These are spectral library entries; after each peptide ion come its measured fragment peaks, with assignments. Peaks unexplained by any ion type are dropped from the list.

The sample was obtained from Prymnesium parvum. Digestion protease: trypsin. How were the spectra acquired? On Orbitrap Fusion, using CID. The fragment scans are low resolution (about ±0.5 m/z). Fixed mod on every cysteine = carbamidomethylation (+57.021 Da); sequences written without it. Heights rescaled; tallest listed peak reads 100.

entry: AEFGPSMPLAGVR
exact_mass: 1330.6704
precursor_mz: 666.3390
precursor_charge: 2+
mz: [201.07, 331.27, 348.12, 405.18, 406.30, 464.30, 492.83, 566.28, 612.45, 702.31, 703.28, 720.29, 743.53, 927.56, 984.56]
i: [7, 16, 10, 26, 10, 12, 6, 30, 100, 14, 20, 26, 10, 32, 19]
ann: ["b2", "y3", "b3", "b4", "b4 M+1", "y9²⁺", "y10²⁺", "y11²⁺", "y6", "b7-H2O", "b7-NH3", "b7", "y7", "y9", "y10"]
How sure: 99%